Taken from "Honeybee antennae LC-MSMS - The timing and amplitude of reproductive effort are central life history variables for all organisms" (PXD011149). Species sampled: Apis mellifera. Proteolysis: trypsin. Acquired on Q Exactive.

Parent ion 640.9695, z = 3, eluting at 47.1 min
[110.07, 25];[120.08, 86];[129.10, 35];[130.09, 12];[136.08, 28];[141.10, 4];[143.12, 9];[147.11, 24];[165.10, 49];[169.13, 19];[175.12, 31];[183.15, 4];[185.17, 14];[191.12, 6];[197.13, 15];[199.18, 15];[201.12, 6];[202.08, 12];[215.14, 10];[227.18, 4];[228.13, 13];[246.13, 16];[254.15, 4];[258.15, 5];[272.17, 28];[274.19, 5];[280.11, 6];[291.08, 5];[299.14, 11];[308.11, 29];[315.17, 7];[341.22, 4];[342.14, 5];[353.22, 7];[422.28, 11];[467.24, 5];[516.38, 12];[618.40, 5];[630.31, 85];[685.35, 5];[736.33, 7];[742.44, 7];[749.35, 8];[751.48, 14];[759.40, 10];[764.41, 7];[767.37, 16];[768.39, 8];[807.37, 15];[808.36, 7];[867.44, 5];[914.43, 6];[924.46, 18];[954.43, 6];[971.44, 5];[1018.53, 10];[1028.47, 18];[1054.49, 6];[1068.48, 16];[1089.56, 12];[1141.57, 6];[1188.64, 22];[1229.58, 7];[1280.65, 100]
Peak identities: 147.11 y1 +K, 630.31 y6, 767.37 y7 +H, 914.43 y8 +F, 1028.47 y9 +N, 1141.57 y10 +I, 308.11 b2 +FC[+57.0215], 129.10 y1-H2O, 130.09 y1-NH3, 258.15 y2-H2O, 749.35 y7-H2O, 280.11 a2, 315.17 internal INS, 110.07 imm H, 120.08 imm F
Interpretation: FC[+57.0215]INSASINFHPAGEEK
Estimated confidence: 0.90
PTMs: carbamidomethylation on C2 | Formula: C84H125N23O27S | Monoisotopic mass: 1919.8836 Da | Precursor mass error: +1.6 ppm | Intensity explained: 36% | Backbone bonds with an ion: 7 of 16 | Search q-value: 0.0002 | Protein match: Peptide-methionine (R)-S-oxide reductase (LOC724494, A0A7M7LN81) | Species: Apis mellifera | Residues whose order the peaks leave open: F1-C2, I3-S7, P12-E16